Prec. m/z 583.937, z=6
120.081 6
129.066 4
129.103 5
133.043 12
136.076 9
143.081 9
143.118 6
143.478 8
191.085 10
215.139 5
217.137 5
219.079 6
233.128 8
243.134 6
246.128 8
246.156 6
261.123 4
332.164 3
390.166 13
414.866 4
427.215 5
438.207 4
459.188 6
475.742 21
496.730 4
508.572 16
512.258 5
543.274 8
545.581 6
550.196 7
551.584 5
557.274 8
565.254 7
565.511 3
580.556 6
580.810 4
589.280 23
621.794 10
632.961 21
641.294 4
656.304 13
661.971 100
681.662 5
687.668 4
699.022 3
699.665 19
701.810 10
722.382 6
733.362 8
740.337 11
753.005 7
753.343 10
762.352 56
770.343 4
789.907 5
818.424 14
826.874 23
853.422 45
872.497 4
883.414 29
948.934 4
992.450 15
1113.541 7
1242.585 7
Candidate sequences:
  MTDGHVVLPYEC[Carbamidomethyl]ISMIEPHREAYEEHEAR | 99%
Formula: C150H228N42O49S3
Monoisotopic mass: 3497.5802 Da
Share of listed intensity explained: 77%
Backbone bonds with an ion: 15 of 28
Residues whose order the peaks leave open: M1-V7, P18-Y23, H26-E27, A28-R29
Assignments:
133.043: immonium C(cam)
136.076: immonium Y
191.085: internal SM-CO
215.139: internal IE-CO
219.079: internal SM
233.128: internal PY-CO
243.134: internal IE
246.156: y2+
261.123: internal PY
332.164: internal ISM
390.166: internal PYE
427.215: b8++
475.742: b9++
508.572: y12+++
512.258: y4+
550.196: internal PYEC[Carbamidomethyl]
551.584: y13+++
557.274: b10++
589.280: y14+++
621.794: b11++
632.961: y15+++
641.294: y5+
661.971: y16+++
699.665: y17+++
701.810: b12++
740.337: b7+
753.005: y18+++
753.343: y12-H2O++
762.352: y12++
770.343: y6+
826.874: y13++
853.422: b8+
883.414: y14++
948.934: y15++
992.450: y16++
1113.541: b10+
1242.585: b11+

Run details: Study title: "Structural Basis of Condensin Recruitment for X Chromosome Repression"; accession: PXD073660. The sample originates from Caenorhabditis elegans. Sample details: treatment: BS3 cross-linking; dose: 0.5 mM BS3; extract: in-gel trypsin digest of cross-linked bands. Cleavage enzyme: trypsin. Measurements were performed with Orbitrap Ascend as the instrument.